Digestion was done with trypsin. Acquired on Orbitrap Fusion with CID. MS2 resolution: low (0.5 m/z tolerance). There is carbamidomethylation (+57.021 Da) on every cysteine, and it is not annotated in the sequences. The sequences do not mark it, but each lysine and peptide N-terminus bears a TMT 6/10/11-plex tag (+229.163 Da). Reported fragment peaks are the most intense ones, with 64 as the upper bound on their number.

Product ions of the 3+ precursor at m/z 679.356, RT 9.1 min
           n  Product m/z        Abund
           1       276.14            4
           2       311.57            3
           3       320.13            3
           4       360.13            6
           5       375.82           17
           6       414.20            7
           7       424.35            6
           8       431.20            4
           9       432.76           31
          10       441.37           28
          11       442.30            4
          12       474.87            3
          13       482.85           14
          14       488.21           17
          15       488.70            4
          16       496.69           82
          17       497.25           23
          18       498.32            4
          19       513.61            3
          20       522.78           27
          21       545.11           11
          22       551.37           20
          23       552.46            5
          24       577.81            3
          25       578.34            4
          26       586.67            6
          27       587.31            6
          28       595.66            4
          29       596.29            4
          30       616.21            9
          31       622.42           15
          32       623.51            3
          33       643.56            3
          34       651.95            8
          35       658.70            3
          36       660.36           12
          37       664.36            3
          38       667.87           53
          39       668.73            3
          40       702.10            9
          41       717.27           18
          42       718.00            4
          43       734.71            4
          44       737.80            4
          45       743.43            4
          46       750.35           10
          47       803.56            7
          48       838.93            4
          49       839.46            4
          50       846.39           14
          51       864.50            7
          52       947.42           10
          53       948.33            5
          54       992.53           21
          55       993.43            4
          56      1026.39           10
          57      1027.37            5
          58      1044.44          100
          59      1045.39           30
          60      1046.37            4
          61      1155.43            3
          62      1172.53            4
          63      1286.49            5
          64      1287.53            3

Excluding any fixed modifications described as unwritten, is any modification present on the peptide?
None.

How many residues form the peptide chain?
The peptide has 17 residues.

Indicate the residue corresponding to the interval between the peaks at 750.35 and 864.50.
The distance between the peaks is 114.15, which fits the residue mass of asparagine (N), 114.04.

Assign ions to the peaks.
360.13 → y3
431.20 → y4
616.21 → y6
717.27 → y7
846.39 → y8
947.42 → y9
1044.44 → y10
522.78 → y10++
1286.49 → y12
743.43 → y14++
551.37 → b3
276.14 → b3++
622.42 → b4
750.35 → b5
375.82 → b5++
864.50 → b6
432.76 → b6++
992.53 → b7
496.69 → b7++
660.36 → b10++
838.93 → b14++
1026.39 → y10-H2O
702.10 → b11-H2O++
545.11 → y5 or b8++
552.46 → b3 13C
623.51 → b4 13C
948.33 → y9 13C
993.43 → b7 13C
1027.37 → y10-H2O 13C
1045.39 → y10 13C
1287.53 → y12 13C

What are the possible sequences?
ALHAQNQPTETANAGQR (99%)

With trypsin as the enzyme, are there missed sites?
No missed cleavages.